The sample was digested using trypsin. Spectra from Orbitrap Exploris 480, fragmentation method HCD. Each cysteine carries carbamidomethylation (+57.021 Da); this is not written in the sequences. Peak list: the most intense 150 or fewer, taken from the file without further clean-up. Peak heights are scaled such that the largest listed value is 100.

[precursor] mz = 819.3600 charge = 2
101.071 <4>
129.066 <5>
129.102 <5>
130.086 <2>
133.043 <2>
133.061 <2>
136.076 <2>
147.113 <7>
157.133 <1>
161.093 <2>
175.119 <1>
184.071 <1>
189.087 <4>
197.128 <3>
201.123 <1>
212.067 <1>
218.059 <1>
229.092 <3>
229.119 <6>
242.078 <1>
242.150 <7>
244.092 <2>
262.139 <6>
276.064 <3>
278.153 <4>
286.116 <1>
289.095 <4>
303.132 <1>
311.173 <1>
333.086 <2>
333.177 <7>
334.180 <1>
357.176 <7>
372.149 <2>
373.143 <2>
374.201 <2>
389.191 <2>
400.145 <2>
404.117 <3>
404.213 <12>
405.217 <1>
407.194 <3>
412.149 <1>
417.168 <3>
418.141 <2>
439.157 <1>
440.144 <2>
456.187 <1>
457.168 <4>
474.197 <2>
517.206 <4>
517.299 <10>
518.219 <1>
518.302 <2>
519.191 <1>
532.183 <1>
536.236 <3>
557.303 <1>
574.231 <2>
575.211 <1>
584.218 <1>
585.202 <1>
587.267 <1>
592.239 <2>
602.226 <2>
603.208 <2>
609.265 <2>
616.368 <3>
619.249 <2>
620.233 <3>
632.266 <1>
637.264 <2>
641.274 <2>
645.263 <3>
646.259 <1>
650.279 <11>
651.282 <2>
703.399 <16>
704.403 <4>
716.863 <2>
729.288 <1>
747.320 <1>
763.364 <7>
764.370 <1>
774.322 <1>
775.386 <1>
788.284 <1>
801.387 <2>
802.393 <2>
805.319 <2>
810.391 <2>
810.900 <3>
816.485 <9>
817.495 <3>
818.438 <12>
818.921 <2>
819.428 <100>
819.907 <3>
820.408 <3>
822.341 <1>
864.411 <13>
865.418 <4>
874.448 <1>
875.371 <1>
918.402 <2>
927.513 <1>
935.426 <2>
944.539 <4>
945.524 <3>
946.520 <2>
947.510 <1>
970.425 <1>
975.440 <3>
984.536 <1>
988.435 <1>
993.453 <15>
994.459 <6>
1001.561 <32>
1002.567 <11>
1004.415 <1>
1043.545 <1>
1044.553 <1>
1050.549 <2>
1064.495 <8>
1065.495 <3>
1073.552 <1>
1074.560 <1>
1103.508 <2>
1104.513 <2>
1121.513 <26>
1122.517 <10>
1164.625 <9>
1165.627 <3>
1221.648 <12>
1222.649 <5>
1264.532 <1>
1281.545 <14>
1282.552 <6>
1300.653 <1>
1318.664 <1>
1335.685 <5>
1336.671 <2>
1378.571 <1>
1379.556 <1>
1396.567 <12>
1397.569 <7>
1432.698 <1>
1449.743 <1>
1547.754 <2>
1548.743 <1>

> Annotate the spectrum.
147.113 is y1, 278.153 is y2, 407.194 is y3, 536.236 is y4, 650.279 is y5, 763.364 is y6, 864.411 is y7, 993.453 is y8, 1064.495 is y9, 1121.513 is y10, 1281.545 is y11, 641.274 is y11++, 1396.567 is y12, 129.066 is b2, 242.150 is b3, 357.176 is b4, 517.206 is b5, 574.231 is b6, 645.263 is b7, 988.435 is b10, 129.102 is y1-H2O, 130.086 is y1-NH3, 632.266 is y5-H2O, 975.440 is y8-H2O, 1103.508 is y10-H2O, 1378.571 is y12-H2O, 1379.556 is y12-NH3, 970.425 is b10-H2O, 101.071 is a2, 201.123 is internal LD-CO, 218.059 is internal CG, 229.119 is internal LD, 244.092 is internal NE, 276.064 is internal DC, 289.095 is internal CGA, 333.086 is internal DCG, 418.141 is internal CGAE, 133.043 is imm(C(cam)), 651.282 is y5 iso1, 764.370 is y6 iso1, 865.418 is y7 iso1, 994.459 is y8 iso1, 1065.495 is y9 iso1, 1104.513 is y10-H2O iso1, 1122.517 is y10 iso1, 1282.552 is y11 iso1, 1397.569 is y12 iso1

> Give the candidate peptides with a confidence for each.
GALDCGAETINEEMK, very high
Probably mixed in: TSNNGYGQISVLAADK [z=2] - 189.087 is b2, 262.139 is y2, 303.132 is b3, 333.177 is y3, 404.213 is y4, 517.299 is y5, 616.368 is y6, 703.399 is y7, 816.485 is y8, 822.341 is b8, 935.426 is b9, 944.539 is y9, 1001.561 is y10, 1164.625 is y11, 1221.648 is y12, 1335.685 is y13